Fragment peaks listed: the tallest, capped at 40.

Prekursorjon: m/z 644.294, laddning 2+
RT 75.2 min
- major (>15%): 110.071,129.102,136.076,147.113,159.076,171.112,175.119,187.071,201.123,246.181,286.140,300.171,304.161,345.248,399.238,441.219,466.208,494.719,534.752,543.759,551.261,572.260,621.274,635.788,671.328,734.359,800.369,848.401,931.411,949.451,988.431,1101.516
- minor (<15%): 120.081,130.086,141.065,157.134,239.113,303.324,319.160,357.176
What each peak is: {"y1 +R": 175.119, "y2 +E": 304.161, "y3 +H": 441.219, "y4 +M": 572.260, "y5 +V": 671.328, "y6 +E": 800.369, "y7 +M": 931.411, "y7++": 466.208, "y8 +G": 988.431, "y8++": 494.719, "y9 +L": 1101.516, "y9++": 551.261, "b2 +AD": 187.071, "b4 +LG": 357.176, "a2": 159.076, "int LG": 171.112, "int DLG": 286.140, "imm. H": 110.071}
Ranking:
1. ADLGMEVMHER [99%]
Modified residues: none
Elemental formula: C52H86N16O18S2
Theoretical neutral mass: 1286.5747 Da
Explained intensity: 53%
Bonds covered: 9 of 10
Observed mass: 1286.573 Da
Residues whose order the peaks leave open: A1-D2

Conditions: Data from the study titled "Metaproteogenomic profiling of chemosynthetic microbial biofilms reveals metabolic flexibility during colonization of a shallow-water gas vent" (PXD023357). Recorded for this sample: organism: microbial mat metagenome (Epsilon- and Gammaproteobacteria); material: filamentous microbial biofilm; setting: shallow-water marine gas vent, about 3 m depth; extract: total protein, Laemmli buffer and urea, in-gel trypsin digest; method: label-free nanoLC-MS/MS, C18, Q Exactive HF, data-dependent acquisition. Peptides were produced with trypsin as the protease.